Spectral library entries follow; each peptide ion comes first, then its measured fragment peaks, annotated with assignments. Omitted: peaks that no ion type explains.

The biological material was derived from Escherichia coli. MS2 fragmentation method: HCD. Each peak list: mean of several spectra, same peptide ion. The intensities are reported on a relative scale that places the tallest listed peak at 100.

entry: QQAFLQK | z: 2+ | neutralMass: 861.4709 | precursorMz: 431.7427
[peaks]
84.045 [42] Q-NH3 immonium
84.081 [20] K-NH3 immonium
86.097 [100] L/I immonium
101.071 [23] a1
120.081 [28] F immonium
129.102 [25] y1-H2O
130.086 [12] y1-NH3
147.113 [14] y1
239.114 [8] b2-H2O
240.098 [18] b2-NH3
257.160 [9] y2-H2O
258.144 [18] y2-NH3
275.171 [6] y2
310.151 [8] b3-H2O
311.134 [9] b3-NH3
388.254 [6] y3
422.737 [5] parent-H2O++
457.219 [10] b4-H2O
535.324 [3] y4
570.304 [3] b5-H2O
606.361 [3] y5
Confidence in the match: confident, 99%

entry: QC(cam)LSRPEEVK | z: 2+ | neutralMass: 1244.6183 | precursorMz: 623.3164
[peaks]
129.102 [77] y1-H2O
130.087 [43] y1-NH3
147.113 [65] y1
173.129 [6] LS-CO internal
201.124 [6] LS internal
228.171 [8] y2-H2O
246.182 [43] y2
271.086 [7] b2-H2O
272.069 [14] b2-NH3
289.098 [10] b2
356.147 [7] PEE internal
357.215 [9] y3-H2O
375.226 [8] y3
385.154 [5] b3-NH3
491.727 [17] b8-H2O++
541.257 [12] b9-H2O++
550.264 [13] b9++
601.319 [11] y5
614.315 [76] parent-H2O++
614.810 [100] parent-NH3++
628.284 [11] b5-NH3
645.318 [5] b5
757.427 [4] y6
827.426 [7] y7-NH3
844.453 [14] y7
854.380 [14] b7-NH3
871.408 [6] b7
957.538 [21] y8
972.462 [9] a8
983.429 [38] b8-NH3
1000.458 [32] b8
1071.532 [9] a9
1082.497 [10] b9-NH3
1099.533 [9] b9
1117.566 [10] y9
Confidence in the match: confident, 99%